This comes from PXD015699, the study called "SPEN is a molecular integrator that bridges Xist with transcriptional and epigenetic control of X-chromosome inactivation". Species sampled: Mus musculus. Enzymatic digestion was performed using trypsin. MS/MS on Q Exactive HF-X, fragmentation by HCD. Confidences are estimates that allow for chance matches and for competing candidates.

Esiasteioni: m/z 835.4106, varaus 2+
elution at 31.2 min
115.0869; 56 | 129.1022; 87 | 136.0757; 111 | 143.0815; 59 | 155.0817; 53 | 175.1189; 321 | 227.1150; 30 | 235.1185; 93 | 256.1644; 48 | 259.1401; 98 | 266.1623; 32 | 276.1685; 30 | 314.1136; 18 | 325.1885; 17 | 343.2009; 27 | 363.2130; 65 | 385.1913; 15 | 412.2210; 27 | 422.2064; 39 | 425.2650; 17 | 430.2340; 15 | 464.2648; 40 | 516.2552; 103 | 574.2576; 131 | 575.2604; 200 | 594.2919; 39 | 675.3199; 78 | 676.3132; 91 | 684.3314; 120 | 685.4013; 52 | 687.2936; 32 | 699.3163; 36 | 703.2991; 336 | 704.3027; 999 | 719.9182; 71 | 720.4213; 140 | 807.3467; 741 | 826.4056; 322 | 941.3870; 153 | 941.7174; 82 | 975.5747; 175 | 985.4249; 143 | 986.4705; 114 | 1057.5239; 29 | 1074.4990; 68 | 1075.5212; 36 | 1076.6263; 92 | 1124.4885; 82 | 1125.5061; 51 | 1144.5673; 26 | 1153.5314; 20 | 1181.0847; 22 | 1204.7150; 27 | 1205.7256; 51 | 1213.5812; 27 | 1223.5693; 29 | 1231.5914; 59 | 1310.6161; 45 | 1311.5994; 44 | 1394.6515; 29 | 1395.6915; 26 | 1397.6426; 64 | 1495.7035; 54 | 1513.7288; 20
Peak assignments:
826.4056 p-H2O++
175.1189 y_1
985.4249 y_9
684.3314 y_6
136.0757 Y immonium
259.1401 y_2-NH3
1124.4885 y_10-NH3
1397.6426 y_13-NH3
143.0815 b_2
1231.5914 b_13
115.0869 a_2
1495.7035 b_15
685.4013 b_7
256.1644 b_3
1310.6161 y_12-NH3
422.2064 y_3-NH3
699.3163 y_13-NH3++
276.1685 y_2
1057.5239 b_11
1223.5693 y_11-NH3
1394.6515 b_14
412.2210 b_5-H2O
343.2009 b_4
1213.5812 b_13-H2O
1144.5673 b_12
325.1885 b_4-H2O
430.2340 b_5
Best hit: AALSSVRGDEASSYTR, probability 99%
Mods: none
Mass error: -0.0 ppm
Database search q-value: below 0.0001
Protein match: Zinc finger CCCH domain-containing protein 11A (Zc3h11a, Q6NZF1)
Taxon: Mus musculus
Measured neutral mass: 1668.807 Da